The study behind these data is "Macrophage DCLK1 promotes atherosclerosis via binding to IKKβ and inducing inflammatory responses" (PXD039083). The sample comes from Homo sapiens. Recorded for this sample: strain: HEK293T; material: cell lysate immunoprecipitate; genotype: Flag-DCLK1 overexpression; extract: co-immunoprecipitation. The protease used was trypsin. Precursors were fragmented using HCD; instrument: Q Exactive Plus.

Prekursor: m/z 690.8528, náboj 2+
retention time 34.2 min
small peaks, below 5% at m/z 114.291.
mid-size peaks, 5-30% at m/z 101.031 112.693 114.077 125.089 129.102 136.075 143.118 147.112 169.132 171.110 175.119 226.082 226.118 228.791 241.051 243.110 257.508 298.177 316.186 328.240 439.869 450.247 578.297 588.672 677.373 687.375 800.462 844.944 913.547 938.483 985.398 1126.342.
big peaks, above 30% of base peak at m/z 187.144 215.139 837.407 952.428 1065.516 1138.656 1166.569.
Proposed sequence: TLTIDC[Carbamidomethyl]VQFQR
Est. probability: 99%
Other contenders: none
Modified residues: carbamidomethylation on C6; Formula: C59H97N17O19S; Calculated monoisotopic mass: 1379.6867 Da; Intensity explained: 58%; Bond coverage: 8 of 10; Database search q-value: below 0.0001; Source protein: Carnitine O-palmitoyltransferase 2, mitochondrial (CPT2, P23786); Protein positions: 440-450; Order taken from the database: T1-L2, F9-Q10
Fragment annotation: 175.119 = y1 | 450.247 = y3 | 578.297 = y4 | 677.373 = y5 | 837.407 = y6 | 952.428 = y7 | 1065.516 = y8 | 1166.569 = y9 | 215.139 = b2 | 316.186 = b3 | 298.177 = b3-18 | 187.144 = a2